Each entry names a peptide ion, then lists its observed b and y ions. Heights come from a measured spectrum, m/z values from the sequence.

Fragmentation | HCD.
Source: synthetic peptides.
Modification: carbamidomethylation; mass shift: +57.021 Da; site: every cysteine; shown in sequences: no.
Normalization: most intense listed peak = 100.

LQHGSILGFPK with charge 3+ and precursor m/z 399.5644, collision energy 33
147.113 15 y1
190.108 1 b3(2+)
242.150 3 b2
244.166 100 y2
262.135 1 b5(2+)
379.209 8 b3
391.234 6 y3
436.230 4 b4
448.255 26 y4
477.264 3 b9(2+)
523.262 20 b5
561.340 15 y5
636.346 6 b6
674.424 1 y6
806.452 1 b8
818.477 2 y8

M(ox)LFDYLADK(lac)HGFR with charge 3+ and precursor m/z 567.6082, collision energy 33
175.119 26 y1
258.638 12 y4(2+)
261.127 20 b2
322.187 7 y2
358.696 24 y5(2+)
379.209 47 y3
408.195 12 b3
416.209 11 y6(2+)
451.728 27 y7(2+)
508.270 27 y8(2+)
516.268 43 y4
523.222 4 b4
589.801 24 y9(2+)
647.315 18 y10(2+)
686.285 2 b5
716.384 39 y5
720.849 20 y11(2+)
831.411 47 y6
902.448 100 y7
1015.532 39 y8
1178.595 10 y9
1293.622 8 y10

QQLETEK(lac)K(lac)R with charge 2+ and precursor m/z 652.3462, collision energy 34
175.119 24 y1
257.124 18 b2
370.208 4 b3
375.235 19 y2
403.224 3 y5(2+)
467.746 1 y6(2+)
499.251 1 b4
524.288 1 y7(2+)
575.351 35 y3
704.394 37 y4
805.441 100 y5
929.457 1 b7
934.484 85 y6
1047.568 100 y7
1129.573 1 b8
1175.627 5 y8

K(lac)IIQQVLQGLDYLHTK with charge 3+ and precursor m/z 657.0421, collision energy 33
147.113 27 y1
248.160 15 y2
278.179 16 b4(2+)
314.207 40 b2
342.208 32 b5(2+)
385.219 47 y3
427.292 33 b3
498.303 17 y4
537.783 7 y9(2+)
555.350 41 b4
661.367 31 y5
683.409 96 b5
776.394 40 y6
782.477 70 b6
889.478 21 y7
895.561 19 b7
946.499 100 y8
1074.558 31 y9
1080.641 8 b9
1187.642 42 y10
1286.710 7 y11

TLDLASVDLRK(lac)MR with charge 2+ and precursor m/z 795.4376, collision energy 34
175.119 100 y1
215.139 27 b2
330.166 34 b3
443.250 11 b4
514.287 12 b5
688.372 15 y11(2+)
1084.600 21 b10

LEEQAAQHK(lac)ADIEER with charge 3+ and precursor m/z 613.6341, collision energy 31
175.119 56 y1
243.134 82 b2
304.162 47 y2
372.177 12 b3
433.204 13 y3
535.267 16 y8(2+)
546.288 25 y4
571.272 8 b5
599.297 30 y9(2+)
634.815 38 y10(2+)
661.315 35 y5
670.334 85 y11(2+)
732.352 25 y6
734.363 15 y12(2+)
798.884 100 y13(2+)
863.406 80 y14(2+)
932.468 51 y7
1069.527 37 y8
1197.586 2 y9

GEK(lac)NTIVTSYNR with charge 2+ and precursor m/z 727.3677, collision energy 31
175.119 17 y1
187.071 11 b2
289.162 10 y2
387.187 48 b3
452.225 12 y3
458.243 1 b8(2+)
501.230 6 b4
534.278 1 y9(2+)
539.257 27 y4
602.278 8 b5
634.336 5 y10(2+)
640.305 74 y5
640.312 74 b11(2+)
698.857 1 y11(2+)
715.362 3 b6
739.373 100 y6
814.430 1 b7
852.457 45 y7
953.505 41 y8
1067.548 51 y9
1165.573 1 b10
1267.664 4 y10